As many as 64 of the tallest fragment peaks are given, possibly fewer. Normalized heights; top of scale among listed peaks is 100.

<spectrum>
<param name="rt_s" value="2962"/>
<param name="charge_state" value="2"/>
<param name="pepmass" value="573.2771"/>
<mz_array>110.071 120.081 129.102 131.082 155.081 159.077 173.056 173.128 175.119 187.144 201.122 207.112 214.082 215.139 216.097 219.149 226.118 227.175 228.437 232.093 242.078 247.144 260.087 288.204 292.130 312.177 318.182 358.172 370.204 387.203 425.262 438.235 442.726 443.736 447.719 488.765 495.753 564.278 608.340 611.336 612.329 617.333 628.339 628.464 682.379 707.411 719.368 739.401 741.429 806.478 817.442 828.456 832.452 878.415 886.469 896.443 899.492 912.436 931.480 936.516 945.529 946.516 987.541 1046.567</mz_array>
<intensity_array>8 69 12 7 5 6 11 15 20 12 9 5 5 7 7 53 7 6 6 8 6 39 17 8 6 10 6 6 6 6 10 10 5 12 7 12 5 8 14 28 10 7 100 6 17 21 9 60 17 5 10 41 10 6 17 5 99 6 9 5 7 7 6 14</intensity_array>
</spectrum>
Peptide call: DGSFGAWLHR 99%
PTMs: none
Theoretical neutral mass: 1144.5414 Da
Cleavages seen: 8 of 9
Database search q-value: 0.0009
Interpreted peaks: 120.081 [immonium F], 739.401 [y6+], 611.336 [y4+], 175.119 [y1+], 886.469 [y7+], 682.379 [y5+], 260.087 [b3+], 443.736 [y7++], 173.056 [b2+], 425.262 [y3+], 312.177 [y2+], 564.278 [p-H2O++], 232.093 [a3+], 110.071 [immonium H], 292.130 [int(GSF)], 242.078 [b3-H2O+], 370.204 [y6++]
Further peaks fit a co-eluting peptide: NKDPLNETVVGLYQK/3 at m/z 573.31, with 358.172 [b3+], 438.235 [y3+], 608.340 [y5+], 707.411 [y6+], 806.478 [y7+]

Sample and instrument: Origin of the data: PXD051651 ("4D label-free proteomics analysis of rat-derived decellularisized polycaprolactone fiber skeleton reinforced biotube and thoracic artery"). Source species: Rattus norvegicus. Sample details: material: decellularized polycaprolactone fiber reinforced biotube. Proteins were cut into peptides with trypsin. Mass spectrometer: Orbitrap Fusion. Fragmentation method: HCD.